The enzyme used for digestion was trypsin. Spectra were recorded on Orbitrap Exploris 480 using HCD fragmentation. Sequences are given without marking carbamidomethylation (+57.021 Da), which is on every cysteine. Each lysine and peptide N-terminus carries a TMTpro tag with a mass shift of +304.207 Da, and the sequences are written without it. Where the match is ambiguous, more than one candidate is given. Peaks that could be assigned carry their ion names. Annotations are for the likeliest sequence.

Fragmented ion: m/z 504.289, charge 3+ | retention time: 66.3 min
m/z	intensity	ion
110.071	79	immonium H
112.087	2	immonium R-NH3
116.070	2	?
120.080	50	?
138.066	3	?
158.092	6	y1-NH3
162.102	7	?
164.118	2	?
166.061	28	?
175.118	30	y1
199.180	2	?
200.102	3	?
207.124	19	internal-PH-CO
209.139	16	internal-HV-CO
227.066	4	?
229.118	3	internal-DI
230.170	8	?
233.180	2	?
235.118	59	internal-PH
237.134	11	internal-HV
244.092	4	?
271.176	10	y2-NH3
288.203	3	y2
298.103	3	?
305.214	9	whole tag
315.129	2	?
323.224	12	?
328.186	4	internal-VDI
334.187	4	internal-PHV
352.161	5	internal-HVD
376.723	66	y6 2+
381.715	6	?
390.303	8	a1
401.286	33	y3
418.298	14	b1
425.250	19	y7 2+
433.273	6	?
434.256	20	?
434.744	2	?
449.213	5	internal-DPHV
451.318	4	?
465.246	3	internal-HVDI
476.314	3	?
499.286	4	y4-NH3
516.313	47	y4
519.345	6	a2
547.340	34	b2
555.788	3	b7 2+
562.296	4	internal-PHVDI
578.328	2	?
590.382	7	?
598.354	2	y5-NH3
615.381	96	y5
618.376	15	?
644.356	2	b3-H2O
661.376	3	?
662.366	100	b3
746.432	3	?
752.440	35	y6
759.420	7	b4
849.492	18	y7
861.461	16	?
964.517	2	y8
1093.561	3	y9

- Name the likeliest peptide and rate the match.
  LEDPHVDIIR
Confidence in the match: near certain

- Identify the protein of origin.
  Transmembrane protein 43 (TMEM43, Q9BTV4), residues 211 to 220.

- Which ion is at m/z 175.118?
  The peak at m/z 175.118 is the ion y1, which here means the last residue (R), charge 1+.